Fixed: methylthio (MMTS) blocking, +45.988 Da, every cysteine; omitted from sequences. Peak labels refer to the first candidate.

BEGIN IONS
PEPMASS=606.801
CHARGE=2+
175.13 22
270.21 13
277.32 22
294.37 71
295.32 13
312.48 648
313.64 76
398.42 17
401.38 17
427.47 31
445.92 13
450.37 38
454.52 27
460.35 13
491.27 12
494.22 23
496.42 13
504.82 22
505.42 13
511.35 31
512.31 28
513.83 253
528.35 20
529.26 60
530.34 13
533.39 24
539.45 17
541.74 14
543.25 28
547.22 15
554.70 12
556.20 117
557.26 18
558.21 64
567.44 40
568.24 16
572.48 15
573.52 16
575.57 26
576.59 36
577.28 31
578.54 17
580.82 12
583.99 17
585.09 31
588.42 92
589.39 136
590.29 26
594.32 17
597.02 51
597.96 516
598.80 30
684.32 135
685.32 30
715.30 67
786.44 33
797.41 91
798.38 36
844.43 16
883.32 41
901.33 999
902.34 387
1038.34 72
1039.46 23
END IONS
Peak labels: 175.13 -> y1 | 312.48 -> y2 | 556.20 -> y4 | 684.32 -> y5 | 797.41 -> y6 | 513.83 -> y8^2+ | 529.26 -> b5 | 786.44 -> b7 | 901.33 -> b8 | 1038.34 -> b9 | 883.32 -> b8-H2O | 597.96 -> prec-H2O^2+ | 530.34 -> b5 isotope | 557.26 -> y4 isotope | 685.32 -> y5 isotope | 798.38 -> y6 isotope | 902.34 -> b8 isotope | 1039.46 -> b9 isotope
Peptide call: GETQLKEDHR (0.99)
Elemental formula: C49H81N17O19
Explained intensity: 72%
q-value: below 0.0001
Protein: non-specific serine/threonine protein kinase (BEMITA_LOCUS13833, A0A9P0AP93)
Protein's organism: Bemisia tabaci
Neutral mass: 1211.587 Da
Order not fixed by the main ion series: G1-E2, T3-Q4

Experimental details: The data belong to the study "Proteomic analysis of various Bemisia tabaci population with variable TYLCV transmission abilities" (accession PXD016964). The sample comes from Bemisia tabaci. Sample details: material: whole adult insects; medium: cotton seedlings. Proteolysis was carried out with trypsin. The peptides were measured on LTQ Orbitrap Velos. Expect fragment mass errors of up to 0.5 m/z.